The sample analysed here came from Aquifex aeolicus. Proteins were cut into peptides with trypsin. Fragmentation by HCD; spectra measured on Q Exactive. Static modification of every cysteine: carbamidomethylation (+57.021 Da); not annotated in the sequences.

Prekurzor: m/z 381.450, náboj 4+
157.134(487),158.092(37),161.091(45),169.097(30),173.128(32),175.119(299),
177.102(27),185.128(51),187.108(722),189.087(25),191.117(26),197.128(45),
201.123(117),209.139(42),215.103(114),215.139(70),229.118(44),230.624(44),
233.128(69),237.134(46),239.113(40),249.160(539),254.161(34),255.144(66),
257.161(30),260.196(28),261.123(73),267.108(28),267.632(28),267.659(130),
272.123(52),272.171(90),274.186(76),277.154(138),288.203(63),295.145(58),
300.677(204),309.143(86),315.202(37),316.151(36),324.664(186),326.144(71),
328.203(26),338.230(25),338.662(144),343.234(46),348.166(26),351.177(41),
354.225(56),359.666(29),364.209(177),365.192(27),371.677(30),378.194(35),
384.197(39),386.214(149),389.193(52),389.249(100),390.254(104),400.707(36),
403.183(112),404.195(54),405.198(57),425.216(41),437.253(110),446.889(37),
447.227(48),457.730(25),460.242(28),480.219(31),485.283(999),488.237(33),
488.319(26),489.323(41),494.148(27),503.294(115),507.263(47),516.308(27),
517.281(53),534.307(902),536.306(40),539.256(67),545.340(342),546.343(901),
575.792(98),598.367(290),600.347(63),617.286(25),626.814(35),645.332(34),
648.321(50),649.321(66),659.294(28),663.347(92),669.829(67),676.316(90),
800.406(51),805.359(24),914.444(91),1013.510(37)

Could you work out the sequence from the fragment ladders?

Precursor m/z 381.450, charge 4+, neutral mass 1521.771 Da.

Reading the y ions from the C-terminus, with water plus a proton (19.018) as the start:
y1 175.119: +156.101 = R
y2 274.186: +99.067 = V
y3 437.253: +163.067 = Y
y4 534.307: +97.054 = P
y5 663.347: +129.040 = E
y6 800.406: +137.059 = H
y7 914.444: +114.038 = N
y8 1013.510: +99.066 = V
From the last y ion to the whole peptide (MH+): 509.27 = a gap, not read here

Reading, N- to C-terminus: [509.27]VNHEPYVR (unresolved stretches are given as masses).

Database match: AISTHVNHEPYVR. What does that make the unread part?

509.27 = AISTH (calculated 509.260)
Calculated mass 1521.769 Da; observed 1521.771 Da.

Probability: 0.99
Explained peaks: [(157.134, "a2"), (158.092, "y1-NH3"), (175.119, "y1"), (185.128, "b2"), (257.161, "y2-NH3"), (267.659, "y4²⁺"), (274.186, "y2"), (326.144, "internal STH"), (351.177, "internal HVN"), (384.197, "y9³⁺"), (400.707, "y6²⁺"), (425.216, "internal STHV"), (437.253, "y3"), (446.889, "y11³⁺"), (447.227, "y11³⁺ 13C"), (457.730, "y7²⁺"), (480.219, "internal VNHE"), (488.237, "internal HVNH"), (507.263, "y8²⁺"), (517.281, "y4-NH3"), (534.307, "y4"), (575.792, "y9²⁺"), (645.332, "y5-H2O"), (663.347, "y5"), (669.829, "y11²⁺"), (800.406, "y6"), (914.444, "y7"), (1013.510, "y8")]